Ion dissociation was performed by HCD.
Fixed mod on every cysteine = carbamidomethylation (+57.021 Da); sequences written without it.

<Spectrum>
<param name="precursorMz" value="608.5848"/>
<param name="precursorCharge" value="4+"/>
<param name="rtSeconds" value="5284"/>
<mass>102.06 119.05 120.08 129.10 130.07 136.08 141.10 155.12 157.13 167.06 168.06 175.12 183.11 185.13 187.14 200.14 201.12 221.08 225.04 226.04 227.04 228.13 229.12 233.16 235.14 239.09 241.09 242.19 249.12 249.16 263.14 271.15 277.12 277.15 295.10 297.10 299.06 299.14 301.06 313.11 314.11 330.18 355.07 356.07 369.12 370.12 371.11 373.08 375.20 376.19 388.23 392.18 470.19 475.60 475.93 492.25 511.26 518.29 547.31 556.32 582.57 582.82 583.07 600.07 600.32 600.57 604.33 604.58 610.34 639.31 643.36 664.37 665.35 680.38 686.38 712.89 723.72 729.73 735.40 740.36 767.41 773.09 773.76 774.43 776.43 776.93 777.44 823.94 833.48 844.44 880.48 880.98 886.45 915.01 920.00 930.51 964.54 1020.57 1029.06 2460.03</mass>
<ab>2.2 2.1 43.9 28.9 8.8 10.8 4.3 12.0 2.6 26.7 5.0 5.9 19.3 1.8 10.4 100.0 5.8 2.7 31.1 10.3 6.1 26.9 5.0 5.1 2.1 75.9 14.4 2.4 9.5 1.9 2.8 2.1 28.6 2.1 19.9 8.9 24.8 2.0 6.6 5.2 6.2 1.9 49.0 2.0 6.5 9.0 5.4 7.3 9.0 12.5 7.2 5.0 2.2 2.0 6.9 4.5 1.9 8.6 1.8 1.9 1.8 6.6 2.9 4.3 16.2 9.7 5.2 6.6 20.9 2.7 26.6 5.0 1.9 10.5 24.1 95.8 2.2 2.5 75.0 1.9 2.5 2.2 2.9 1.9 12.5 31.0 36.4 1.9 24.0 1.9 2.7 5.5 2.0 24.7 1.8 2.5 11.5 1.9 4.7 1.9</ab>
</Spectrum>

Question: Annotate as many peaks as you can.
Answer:
- 175.12: y1
- 388.23: y6^2
- 582.82: y9^2
- 664.37: y10^2
- 712.89: y11^2
- 475.60: y11^3
- 776.93: y12^2
- 518.29: y12^3
- 833.48: y13^2
- 915.01: y14^2
- 610.34: y14^3
- 964.54: y15^2
- 643.36: y15^3
- 1029.06: y16^2
- 686.38: y16^3
- 735.40: y17^3
- 773.09: y18^3
- 228.13: b2
- 375.20: b3
- 200.14: a2
- 604.33: precursor-NH3^4
- 201.12: internal-EV-CO
- 229.12: internal-EV
- 235.14: internal-VY-CO
- 242.19: internal-LK
- 249.12: internal-FE-CO
- 263.14: internal-VY
- 277.12: internal-FE
- 376.19: internal-FEV
- 392.18: internal-EVY
- 102.06: E immonium
- 120.08: F immonium
- 136.08: Y immonium
- 604.58: precursor-NH3^4+i
- 777.44: y12^2+i

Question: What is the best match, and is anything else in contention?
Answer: NLFEVYLKPYFLEAYRPIR
Certainty: 99%

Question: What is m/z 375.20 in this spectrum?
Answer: What appears at m/z 375.20 is b3, namely the first 3 residues (NLF), charge 1+.

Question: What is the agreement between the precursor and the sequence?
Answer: Error 0.0 ppm vs. calculated m/z 608.5848.

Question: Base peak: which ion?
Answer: At m/z 200.14: a2, corresponding to the first 2 residues (NL), charge 1+, minus CO.

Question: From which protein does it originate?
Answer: Transitional endoplasmic reticulum ATPase (VCP, P55072), residues 129 to 147.